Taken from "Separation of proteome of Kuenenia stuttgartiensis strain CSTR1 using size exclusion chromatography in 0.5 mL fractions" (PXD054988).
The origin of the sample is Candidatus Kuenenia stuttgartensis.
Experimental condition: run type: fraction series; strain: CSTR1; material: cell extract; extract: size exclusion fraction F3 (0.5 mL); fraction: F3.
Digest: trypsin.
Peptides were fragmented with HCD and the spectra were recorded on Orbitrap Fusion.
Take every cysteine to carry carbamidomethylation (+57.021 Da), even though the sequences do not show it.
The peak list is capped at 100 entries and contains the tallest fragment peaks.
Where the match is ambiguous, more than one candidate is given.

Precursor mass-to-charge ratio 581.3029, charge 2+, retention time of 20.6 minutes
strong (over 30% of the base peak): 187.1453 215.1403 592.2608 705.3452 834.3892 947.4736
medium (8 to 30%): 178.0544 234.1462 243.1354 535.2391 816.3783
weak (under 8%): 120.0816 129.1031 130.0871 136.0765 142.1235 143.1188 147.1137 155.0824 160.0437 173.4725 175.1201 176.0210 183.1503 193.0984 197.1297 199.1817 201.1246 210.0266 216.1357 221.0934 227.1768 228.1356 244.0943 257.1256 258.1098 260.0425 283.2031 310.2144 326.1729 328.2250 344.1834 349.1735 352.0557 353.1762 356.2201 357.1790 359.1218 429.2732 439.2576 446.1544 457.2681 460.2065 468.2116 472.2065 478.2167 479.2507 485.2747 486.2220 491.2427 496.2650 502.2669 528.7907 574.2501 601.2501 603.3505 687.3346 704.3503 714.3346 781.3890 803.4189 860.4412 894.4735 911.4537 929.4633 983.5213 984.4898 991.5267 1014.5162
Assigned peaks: {"y1": 147.1137, "y2": 234.1462, "y3": 349.1735, "y4": 478.2167, "y5": 535.2391, "y6": 592.2608, "y7": 705.3452, "y7++": 353.1762, "y8": 834.3892, "y9": 947.4736, "b2": 215.1403, "b3": 328.2250, "b4": 457.2681, "y1-H2O": 129.1031, "y1-NH3": 130.0871, "y2-H2O": 216.1357, "y4-H2O": 460.2065, "y6-H2O": 574.2501, "y7-H2O": 687.3346, "y8-H2O": 816.3783, "y9-H2O": 929.4633, "b2-H2O": 197.1297, "b3-H2O": 310.2144, "b4-H2O": 439.2576, "a2": 187.1453, "a4": 429.2732, "internal II-CO": 199.1817, "internal II": 227.1768, "internal IGG": 228.1356, "internal IE": 243.1354, "internal GGE": 244.0943, "internal IIE": 356.2201, "internal EIGG": 357.1790, "internal GGED": 359.1218}
Peptide call: TIIEIGGEDSK
Match probability: 99%
Elemental formula: C49H84N12O20; Monoisotopic mass: 1160.5925 Da; Error: -1.1 ppm; Matched intensity: 83%; Backbone bonds with an ion: 9 of 10; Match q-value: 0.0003; Measured neutral mass: 1160.591 Da; Order not shown by the fragments: T1-I2